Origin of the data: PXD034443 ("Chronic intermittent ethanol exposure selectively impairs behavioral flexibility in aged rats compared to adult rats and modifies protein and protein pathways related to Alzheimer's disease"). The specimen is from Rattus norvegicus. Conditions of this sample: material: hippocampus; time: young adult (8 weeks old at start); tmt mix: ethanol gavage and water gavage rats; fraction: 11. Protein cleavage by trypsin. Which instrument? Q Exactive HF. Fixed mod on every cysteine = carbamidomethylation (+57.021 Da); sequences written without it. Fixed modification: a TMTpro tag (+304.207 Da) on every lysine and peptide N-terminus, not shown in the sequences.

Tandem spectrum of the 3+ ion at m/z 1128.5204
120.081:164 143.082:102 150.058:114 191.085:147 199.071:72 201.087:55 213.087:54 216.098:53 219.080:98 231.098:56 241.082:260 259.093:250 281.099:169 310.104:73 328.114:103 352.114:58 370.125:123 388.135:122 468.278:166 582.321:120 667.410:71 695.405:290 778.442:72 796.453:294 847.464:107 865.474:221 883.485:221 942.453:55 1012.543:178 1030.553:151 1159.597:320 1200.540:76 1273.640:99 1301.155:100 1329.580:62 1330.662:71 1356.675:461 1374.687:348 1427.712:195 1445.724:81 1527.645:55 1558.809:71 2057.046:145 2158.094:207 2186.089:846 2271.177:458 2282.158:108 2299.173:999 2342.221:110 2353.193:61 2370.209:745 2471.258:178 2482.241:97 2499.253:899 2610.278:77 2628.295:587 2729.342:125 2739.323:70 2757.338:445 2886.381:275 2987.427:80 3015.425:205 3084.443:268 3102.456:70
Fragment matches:
- immonium F, 120.08
- y1, 150.06
- y2, 281.10
- internal-EEE-18, 370.13
- internal-EEE, 388.14
- b1, 468.28
- b3, 582.32
- a4, 667.41
- b4, 695.41
- b5-18, 778.44
- b5, 796.45
- b6-18, 865.47
- b6, 883.49
- b7-18, 1012.54
- b7, 1030.55
- b8, 1159.60
- b9, 1273.64
- b10-18, 1356.68
- b10, 1374.69
- b11-18, 1427.71
- b11, 1445.72
- b12, 1558.81
- b18-18, 2282.16
- b19-18, 2353.19
- b20-18, 2482.24
Possible sequences: {"YGGITSFENTAIEVDREIAEEEEESMM": 0.99}
Modified residues: only the fixed ones; Formula: C137[13C]7H224N32[15N]2O55S2; Monoisotopic mass: 3382.5393 Da; Mass error: +0.0 ppm; Bond coverage: 13 of 26; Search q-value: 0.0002; Protein: Sodium-dependent proline transporter (Slc6a7, P28573); Residues: 611-637; Taxon: Rattus norvegicus; Precursor neutral mass: 3382.539 Da